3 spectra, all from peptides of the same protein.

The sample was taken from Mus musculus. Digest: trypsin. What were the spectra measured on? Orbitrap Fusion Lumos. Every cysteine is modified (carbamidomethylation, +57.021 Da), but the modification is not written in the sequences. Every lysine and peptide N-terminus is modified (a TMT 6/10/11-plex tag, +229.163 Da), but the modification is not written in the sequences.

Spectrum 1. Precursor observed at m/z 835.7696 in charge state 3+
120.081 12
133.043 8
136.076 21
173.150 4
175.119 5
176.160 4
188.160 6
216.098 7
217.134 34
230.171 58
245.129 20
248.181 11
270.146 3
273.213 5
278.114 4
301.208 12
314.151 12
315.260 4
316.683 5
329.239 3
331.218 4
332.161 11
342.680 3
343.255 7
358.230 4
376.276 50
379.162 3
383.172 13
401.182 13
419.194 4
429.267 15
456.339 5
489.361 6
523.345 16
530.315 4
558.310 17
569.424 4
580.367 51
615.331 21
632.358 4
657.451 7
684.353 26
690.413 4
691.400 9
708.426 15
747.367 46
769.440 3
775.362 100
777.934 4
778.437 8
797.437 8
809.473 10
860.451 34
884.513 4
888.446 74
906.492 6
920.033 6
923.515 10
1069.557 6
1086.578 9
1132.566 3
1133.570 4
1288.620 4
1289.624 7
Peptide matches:
1) AQEGCIPFSSIYNTQGFK (almost certain, 99%)
Fragment matches:
m/z 120.081: immonium F
m/z 133.043: immonium C(cam)
m/z 136.076: immonium Y
m/z 216.098: int NT
m/z 217.134: int PF-CO
m/z 230.171: intact tag
m/z 245.129: int PF
m/z 273.213: a1
m/z 278.114: int YN
m/z 301.208: b1
m/z 314.151: int PFS-H2O
m/z 332.161: int PFS
m/z 376.276: y1
m/z 379.162: int YNT
m/z 419.194: int PFSS
m/z 429.267: b2
m/z 523.345: y2
m/z 530.315: a3
m/z 558.310: b3
m/z 580.367: y3
m/z 615.331: b4
m/z 690.413: y4-H2O
m/z 691.400: y4-NH3
m/z 708.426: y4
m/z 747.367: a5
m/z 775.362: b5
m/z 809.473: y5
m/z 860.451: a6
m/z 888.446: b6
m/z 906.492: y6-NH3
m/z 923.515: y6
m/z 1069.557: y7-NH3
m/z 1086.578: y7
m/z 1132.566: b8
m/z 1133.570: b8 M+1
m/z 1288.620: b10-H2O

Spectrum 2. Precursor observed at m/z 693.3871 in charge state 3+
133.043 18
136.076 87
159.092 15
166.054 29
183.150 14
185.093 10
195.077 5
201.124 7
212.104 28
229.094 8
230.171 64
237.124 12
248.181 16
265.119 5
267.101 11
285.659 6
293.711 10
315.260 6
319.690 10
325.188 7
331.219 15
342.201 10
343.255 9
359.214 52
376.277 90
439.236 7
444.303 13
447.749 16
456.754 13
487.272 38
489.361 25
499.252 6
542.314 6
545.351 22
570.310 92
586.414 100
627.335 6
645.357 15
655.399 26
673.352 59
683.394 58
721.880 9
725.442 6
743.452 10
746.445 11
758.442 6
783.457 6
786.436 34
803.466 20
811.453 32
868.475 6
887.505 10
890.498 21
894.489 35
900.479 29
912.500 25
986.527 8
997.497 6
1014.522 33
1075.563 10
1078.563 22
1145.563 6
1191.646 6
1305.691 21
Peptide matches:
1) EPNIQTYLSGCPIK (almost certain, 99%)
Fragment matches:
m/z 133.043: immonium C(cam)
m/z 136.076: immonium Y
m/z 201.124: int LS
m/z 212.104: int PN
m/z 230.171: intact tag
m/z 237.124: int TY-CO
m/z 265.119: int TY
m/z 293.711: y3++
m/z 325.188: int PNI
m/z 331.219: a1
m/z 359.214: b1
m/z 376.277: y1
m/z 489.361: y2
m/z 542.314: a3
m/z 570.310: b3
m/z 586.414: y3
m/z 655.399: a4
m/z 683.394: b4
m/z 746.445: y4
m/z 783.457: a5
m/z 786.436: y5-NH3
m/z 803.466: y5
m/z 811.453: b5
m/z 890.498: y6
m/z 894.489: b6-H2O
m/z 912.500: b6
m/z 1075.563: b7

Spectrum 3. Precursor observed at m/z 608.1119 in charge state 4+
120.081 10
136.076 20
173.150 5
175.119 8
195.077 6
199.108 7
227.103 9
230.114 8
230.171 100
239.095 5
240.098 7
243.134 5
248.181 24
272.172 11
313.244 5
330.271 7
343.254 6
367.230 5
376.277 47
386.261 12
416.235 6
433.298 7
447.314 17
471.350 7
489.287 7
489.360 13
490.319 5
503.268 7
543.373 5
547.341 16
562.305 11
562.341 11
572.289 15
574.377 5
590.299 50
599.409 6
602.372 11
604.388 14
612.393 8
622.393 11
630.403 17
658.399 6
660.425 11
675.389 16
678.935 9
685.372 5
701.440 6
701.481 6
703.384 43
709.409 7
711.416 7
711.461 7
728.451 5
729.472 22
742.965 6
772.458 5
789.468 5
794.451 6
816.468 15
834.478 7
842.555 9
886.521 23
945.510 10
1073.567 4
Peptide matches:
1) GESSILEQLKPELGNK (almost certain, 99%)
Fragment matches:
m/z 230.171: intact tag
m/z 376.277: y1
m/z 416.235: b2
m/z 490.319: y2
m/z 503.268: b3
m/z 547.341: y3
m/z 562.305: a4
m/z 572.289: b4-H2O
m/z 590.299: b4
m/z 599.409: int QLK
m/z 622.393: y7++
m/z 660.425: y4
m/z 675.389: a5
m/z 678.935: y8++
m/z 685.372: b5-H2O
m/z 703.384: b5
m/z 728.451: int EQLK
m/z 742.965: y9++
m/z 772.458: b10++
m/z 789.468: y5
m/z 816.468: b6
m/z 886.521: y6
m/z 945.510: b7
m/z 1073.567: b8

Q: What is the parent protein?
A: Phospholipase D1 (Pld1, Q9Z280).

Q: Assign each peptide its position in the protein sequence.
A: AQEGCIPFSSIYNTQGFK (51-68), EPNIQTYLSGCPIK (69-82), GESSILEQLKPELGNK (853-868).

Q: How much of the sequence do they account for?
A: 4% (48 of 1074 residues).